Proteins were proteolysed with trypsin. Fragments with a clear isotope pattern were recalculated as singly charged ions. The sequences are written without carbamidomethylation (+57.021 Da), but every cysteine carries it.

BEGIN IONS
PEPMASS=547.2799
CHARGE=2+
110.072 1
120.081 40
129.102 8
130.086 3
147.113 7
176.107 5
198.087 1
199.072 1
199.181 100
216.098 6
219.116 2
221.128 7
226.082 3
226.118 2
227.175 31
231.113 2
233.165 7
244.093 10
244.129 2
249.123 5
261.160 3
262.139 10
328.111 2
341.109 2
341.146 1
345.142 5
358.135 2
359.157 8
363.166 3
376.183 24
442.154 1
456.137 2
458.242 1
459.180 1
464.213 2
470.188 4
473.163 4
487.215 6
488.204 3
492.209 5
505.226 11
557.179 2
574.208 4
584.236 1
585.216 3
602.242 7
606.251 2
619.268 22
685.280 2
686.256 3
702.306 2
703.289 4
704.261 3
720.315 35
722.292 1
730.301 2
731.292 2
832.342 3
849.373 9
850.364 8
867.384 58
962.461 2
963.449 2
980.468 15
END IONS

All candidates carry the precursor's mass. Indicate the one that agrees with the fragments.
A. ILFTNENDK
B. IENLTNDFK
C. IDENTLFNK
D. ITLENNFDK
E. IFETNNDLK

Candidate A. Match counts for b and y ions: 9 for A, 2 for B, 3 for C, 3 for D and 3 for E.

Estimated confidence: secure, 99%
What each peak is: 120.081 imm(F), 129.102 y1-H2O, 130.086 y1-NH3, 147.113 y1, 198.087 internal TN-H2O, 199.181 a2, 216.098 internal TN, 221.128 internal FT-CO, 226.082 internal NE-H2O, 227.175 b2, 231.113 internal FT-H2O, 233.165 internal LF-CO, 244.093 internal NE, 244.129 y2-H2O, 249.123 internal FT, 261.160 internal LF, 262.139 y2, 345.142 internal TNE, 358.135 internal NEN, 359.157 y3-NH3, 363.166 internal FTN, 376.183 y3, 459.180 internal TNEN, 473.163 internal NEND, 487.215 y4-H2O, 492.209 internal FTNE, 505.226 y4, 602.242 y5-NH3, 619.268 y5, 702.306 y6-H2O, 703.289 y6-NH3, 720.315 y6, 849.373 y7-H2O, 850.364 y7-NH3, 867.384 y7, 962.461 y8-H2O, 963.449 y8-NH3, 980.468 y8